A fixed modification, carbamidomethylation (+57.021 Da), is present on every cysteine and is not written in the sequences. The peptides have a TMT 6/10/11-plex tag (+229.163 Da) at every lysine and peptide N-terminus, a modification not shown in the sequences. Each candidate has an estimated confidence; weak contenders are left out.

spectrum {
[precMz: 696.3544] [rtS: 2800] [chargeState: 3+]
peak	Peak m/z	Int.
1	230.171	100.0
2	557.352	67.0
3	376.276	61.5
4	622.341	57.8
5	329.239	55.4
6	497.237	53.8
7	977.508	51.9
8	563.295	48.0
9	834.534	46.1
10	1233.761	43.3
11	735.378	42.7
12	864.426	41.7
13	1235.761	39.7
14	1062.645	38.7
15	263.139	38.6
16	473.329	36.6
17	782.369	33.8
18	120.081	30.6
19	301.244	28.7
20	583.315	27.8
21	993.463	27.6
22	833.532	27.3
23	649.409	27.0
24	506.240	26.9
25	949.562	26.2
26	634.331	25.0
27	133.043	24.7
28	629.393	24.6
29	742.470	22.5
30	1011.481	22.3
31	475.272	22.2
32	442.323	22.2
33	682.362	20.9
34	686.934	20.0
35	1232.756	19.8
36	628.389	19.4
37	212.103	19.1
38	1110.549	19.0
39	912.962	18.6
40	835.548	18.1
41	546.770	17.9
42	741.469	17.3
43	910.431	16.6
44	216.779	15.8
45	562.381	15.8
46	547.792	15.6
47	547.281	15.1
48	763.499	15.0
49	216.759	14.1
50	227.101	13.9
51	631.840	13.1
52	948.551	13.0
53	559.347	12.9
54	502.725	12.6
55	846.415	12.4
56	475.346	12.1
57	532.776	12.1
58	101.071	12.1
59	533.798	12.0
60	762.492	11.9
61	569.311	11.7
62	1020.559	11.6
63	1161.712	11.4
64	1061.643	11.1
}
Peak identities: 101.071 = Imm-Q | 120.081 = Imm-F | 133.043 = Imm-C(cam) | 230.171 = intact tag | 263.139 = y2 | 475.272 = b3 | 563.295 = y5 | 622.341 = b4 | 634.331 = y6 | 735.378 = y7 | 782.369 = b5 | 846.415 = y8-H2O | 864.426 = y8 | 910.431 = b6 | 912.962 = b15^2 | 977.508 = y9 | 993.463 = b7-H2O | 1011.481 = b7 | 1110.549 = b8
Suggested sequence: SGTFCQTVLETAGSRPF (high, 99%)
PTMs: only the fixed ones | Elemental formula: C88[13C]4H144N23[15N]O29S | Precursor error: +2.7 ppm | Explained intensity: 37% | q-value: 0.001 | Protein: Agrin (Agrn, P25304) | Organism: Rattus norvegicus | Measured neutral mass: 2086.041 Da | Specificity: one end was not made by the enzyme

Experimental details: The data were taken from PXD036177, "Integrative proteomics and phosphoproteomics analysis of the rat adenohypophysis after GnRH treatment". The sample was taken from Rattus norvegicus. Sample conditions: material: adenohypophysis; multiplexed conditions: negative control and GnRH (gonadorelin) treated. The digestion used trypsin. How were the spectra acquired? On Q Exactive HF, using HCD.